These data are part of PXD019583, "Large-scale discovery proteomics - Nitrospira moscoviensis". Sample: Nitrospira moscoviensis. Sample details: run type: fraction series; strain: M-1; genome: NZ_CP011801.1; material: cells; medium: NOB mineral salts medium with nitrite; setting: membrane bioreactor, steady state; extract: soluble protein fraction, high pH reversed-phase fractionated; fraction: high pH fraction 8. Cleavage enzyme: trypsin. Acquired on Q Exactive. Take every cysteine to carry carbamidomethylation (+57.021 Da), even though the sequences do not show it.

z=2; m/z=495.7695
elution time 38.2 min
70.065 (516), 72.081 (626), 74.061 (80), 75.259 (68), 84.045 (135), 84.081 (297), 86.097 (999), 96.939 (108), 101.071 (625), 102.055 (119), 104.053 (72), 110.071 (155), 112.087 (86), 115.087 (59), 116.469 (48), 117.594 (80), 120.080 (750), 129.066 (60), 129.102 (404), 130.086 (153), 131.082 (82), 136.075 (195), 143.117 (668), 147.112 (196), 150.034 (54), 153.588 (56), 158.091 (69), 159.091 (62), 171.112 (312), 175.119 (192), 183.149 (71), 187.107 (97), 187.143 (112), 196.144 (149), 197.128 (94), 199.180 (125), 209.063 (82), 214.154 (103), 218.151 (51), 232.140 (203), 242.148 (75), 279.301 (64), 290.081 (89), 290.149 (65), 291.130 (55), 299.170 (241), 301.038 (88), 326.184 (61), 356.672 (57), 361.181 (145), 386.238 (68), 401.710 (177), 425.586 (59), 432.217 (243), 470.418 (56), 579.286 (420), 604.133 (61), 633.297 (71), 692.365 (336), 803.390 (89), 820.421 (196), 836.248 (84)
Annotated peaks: 175.119 is y1, 232.140 is y2, 361.181 is y3, 432.217 is y4, 579.286 is y5, 290.149 is y5 2+, 692.365 is y6, 820.421 is y7, 171.112 is b2, 299.170 is b3, 158.091 is y1-NH3, 803.390 is y7-NH3, 401.710 is y7-H2O 2+, 143.117 is a2, 214.154 is int(QL-CO), 242.148 is int(QL), 72.081 is V immonium, 84.045 is E-H2O immonium, 86.097 is L/I immonium, 101.071 is Q immonium, 102.055 is E immonium, 112.087 is R-NH3 immonium, 120.080 is F immonium
Peptide call: AVQLFAEGR
Match confidence: 99%
Modified residues: none; Molecular formula: C44H71N13O13; Monoisotopic mass: 989.5294 Da; Mass error: -5.0 ppm; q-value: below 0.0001; Measured neutral mass: 989.524 Da